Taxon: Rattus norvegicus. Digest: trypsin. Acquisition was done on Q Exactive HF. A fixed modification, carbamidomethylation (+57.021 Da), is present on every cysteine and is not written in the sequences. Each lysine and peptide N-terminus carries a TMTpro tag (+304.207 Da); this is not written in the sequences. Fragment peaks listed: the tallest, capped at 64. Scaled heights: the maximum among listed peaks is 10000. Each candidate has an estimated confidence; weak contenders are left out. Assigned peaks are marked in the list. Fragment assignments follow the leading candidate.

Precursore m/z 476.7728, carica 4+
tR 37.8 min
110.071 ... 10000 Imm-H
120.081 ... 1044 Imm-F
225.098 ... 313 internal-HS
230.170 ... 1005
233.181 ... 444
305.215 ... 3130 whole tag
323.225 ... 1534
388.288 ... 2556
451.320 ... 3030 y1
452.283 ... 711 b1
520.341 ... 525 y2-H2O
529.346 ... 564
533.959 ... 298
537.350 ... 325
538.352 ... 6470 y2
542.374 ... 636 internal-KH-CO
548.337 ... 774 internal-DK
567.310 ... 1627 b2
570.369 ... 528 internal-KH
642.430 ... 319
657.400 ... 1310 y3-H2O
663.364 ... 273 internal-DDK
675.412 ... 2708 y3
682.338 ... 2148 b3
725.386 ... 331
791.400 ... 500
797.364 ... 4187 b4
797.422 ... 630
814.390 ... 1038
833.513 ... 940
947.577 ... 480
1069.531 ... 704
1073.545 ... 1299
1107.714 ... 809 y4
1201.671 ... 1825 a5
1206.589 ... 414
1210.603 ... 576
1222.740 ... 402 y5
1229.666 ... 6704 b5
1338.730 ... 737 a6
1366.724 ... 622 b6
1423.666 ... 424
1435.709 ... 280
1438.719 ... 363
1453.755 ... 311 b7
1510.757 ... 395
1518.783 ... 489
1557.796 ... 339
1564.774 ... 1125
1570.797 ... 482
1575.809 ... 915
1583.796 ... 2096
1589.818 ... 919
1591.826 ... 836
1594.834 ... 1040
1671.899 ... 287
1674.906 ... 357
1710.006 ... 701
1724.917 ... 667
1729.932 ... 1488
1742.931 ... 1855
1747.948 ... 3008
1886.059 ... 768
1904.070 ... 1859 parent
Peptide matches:
1. FDDDKHSK, 0.99
Modifications: only the fixed ones; Formula: C66[13C]21H137N15[15N]6O25; Calculated monoisotopic mass: 1903.0621 Da; Precursor error: -0.0 ppm; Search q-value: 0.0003; Organism: Rattus norvegicus